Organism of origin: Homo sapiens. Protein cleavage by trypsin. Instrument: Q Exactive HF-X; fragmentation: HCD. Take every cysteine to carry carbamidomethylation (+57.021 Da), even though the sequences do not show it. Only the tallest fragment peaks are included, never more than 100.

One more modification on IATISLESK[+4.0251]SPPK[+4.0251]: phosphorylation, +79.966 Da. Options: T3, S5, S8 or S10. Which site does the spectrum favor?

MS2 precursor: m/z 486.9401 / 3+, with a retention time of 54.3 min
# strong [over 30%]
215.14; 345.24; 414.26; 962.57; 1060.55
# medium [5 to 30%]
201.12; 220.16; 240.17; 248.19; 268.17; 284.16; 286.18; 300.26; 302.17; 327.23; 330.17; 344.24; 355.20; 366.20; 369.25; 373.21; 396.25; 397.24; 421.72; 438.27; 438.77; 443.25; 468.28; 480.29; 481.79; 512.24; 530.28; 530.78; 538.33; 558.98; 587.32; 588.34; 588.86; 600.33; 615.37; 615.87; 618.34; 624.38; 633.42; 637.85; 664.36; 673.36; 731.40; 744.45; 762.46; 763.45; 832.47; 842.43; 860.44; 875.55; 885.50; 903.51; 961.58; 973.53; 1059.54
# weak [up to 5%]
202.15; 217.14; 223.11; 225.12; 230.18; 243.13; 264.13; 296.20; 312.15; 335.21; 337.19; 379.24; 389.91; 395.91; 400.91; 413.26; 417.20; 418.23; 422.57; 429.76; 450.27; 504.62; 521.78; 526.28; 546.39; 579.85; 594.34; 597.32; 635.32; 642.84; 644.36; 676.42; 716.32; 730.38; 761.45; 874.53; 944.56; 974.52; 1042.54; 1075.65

y4 at 512.24 and y5 at 644.36 can be matched with the modification on S10, but not with it on S8. Fits S10, not S5: y6 at 731.40, y7 at 860.44 and y8 at 973.53. The fragment evidence, y9²⁺ at 530.78, y6 at 731.40 and y9 at 1060.55, agrees with S10 but not with T3. The peptide is IATISLESK[+4.0251]S[+79.9663]PPK[+4.0251]; the site is S10.

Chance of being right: 99%
Explained peaks: y2 248.19, y3 345.24, y4 512.24, y5 644.36, y6 731.40, y6²⁺ 366.20, y7 860.44, y8 973.53, y9 1060.55, y9²⁺ 530.78, y10²⁺ 587.32, y11²⁺ 637.85, y12²⁺ 673.36, b3 286.18, y2-H2O 230.18, y3-H2O 327.23, y4-H3PO4 414.26, y5-H3PO4 546.39, y6-H3PO4 633.42, y7-H3PO4 762.46, y7-H2O 842.43, y7-H2O²⁺ 421.72, y8-H3PO4²⁺ 438.27, y9-H3PO4 962.57, y9-H2O 1042.54, y9-H3PO4²⁺ 481.79, y9-H2O²⁺ 521.78, y10-H3PO4 1075.65, y10-H3PO4²⁺ 538.33, y11-H3PO4²⁺ 588.86, y12-H3PO4²⁺ 624.38, y12-H2O²⁺ 664.36, b3-H2O 268.17, b5-H2O 468.28, int. IS 201.12, int. SK[+4.0251]-H2O 202.15, int. TI 215.14, int. SK[+4.0251] 220.16, int. LE-H2O 225.12, int. LE 243.13, int. TIS-H2O 284.16, int. TIS 302.17, int. SLE-H2O 312.15, int. SLE 330.17, int. SLES 417.20, int. ISLE 443.25